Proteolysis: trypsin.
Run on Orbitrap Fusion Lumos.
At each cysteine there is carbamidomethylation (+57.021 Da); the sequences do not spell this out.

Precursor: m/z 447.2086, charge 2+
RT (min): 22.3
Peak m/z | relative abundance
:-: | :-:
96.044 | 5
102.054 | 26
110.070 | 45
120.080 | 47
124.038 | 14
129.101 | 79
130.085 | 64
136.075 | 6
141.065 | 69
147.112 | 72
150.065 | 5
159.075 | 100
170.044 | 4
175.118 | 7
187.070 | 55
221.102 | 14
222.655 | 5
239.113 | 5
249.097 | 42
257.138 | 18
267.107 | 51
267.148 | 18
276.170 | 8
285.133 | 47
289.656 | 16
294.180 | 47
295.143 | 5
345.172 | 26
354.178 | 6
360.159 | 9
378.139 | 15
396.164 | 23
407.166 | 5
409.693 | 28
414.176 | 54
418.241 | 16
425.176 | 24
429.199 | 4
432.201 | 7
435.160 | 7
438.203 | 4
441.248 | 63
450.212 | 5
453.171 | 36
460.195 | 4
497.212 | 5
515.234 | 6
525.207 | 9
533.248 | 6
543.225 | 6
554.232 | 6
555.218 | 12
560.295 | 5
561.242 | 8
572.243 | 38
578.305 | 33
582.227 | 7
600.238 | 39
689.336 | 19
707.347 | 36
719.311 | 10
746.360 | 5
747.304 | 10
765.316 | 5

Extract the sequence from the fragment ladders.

Precursor: m/z 447.2086; charge: 2+; neutral mass: 892.403 Da.

y series, C-terminal residue first, counted from water plus a proton (19.018):
y1 147.112: +128.094 = K
y2 294.180: +147.068 = F
y3 441.248: +147.068 = F
y4 578.305: +137.057 = H
y5 707.347: +129.042 = E
Final y -> MH+: 186.06 = a mass that would fit W, or A + D, or E + G

Reading the b ions from the N-terminus, with a proton (1.007) as the start:
b? 187.070: +186.063 = a mass that would fit W, or A + D, or E + G
b? 453.171: +266.101 = a mass that would fit E + H
b? 600.238: +147.067 = F
b? 747.304: +147.066 = F
From the last b ion up to MH+ less water: 128.10 = K

The steps fix {186.063}EHFFK, where a mass stands for residues that they leave open.

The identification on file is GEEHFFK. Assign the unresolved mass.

Gap 186.063 -> GE (186.064)
The peptide's calculated mass is 892.408 Da.

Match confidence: firm, 99%
Annotated peaks: [(102.054, "imm. E"), (110.070, "imm. H"), (120.080, "imm. F"), (129.101, "y1-H2O"), (130.085, "y1-NH3"), (147.112, "y1"), (159.075, "a2"), (187.070, "b2"), (239.113, "internal EH-CO"), (249.097, "internal EH-H2O"), (257.138, "internal HF-CO"), (267.107, "internal EH"), (267.148, "internal FF-CO"), (276.170, "y2-H2O"), (285.133, "internal HF"), (289.656, "y4^2+"), (294.180, "y2"), (295.143, "internal FF"), (345.172, "y5-H2O^2+"), (354.178, "y5^2+"), (396.164, "internal EHF-H2O"), (409.693, "y6-H2O^2+"), (414.176, "internal EHF"), (425.176, "a4"), (432.201, "internal HFF"), (435.160, "b4-H2O"), (438.203, "parent-H2O^2+"), (441.248, "y3"), (453.171, "b4"), (560.295, "y4-H2O"), (561.242, "internal EHFF"), (572.243, "a5"), (578.305, "y4"), (582.227, "b5-H2O"), (600.238, "b5"), (689.336, "y5-H2O"), (707.347, "y5"), (719.311, "a6"), (747.304, "b6")]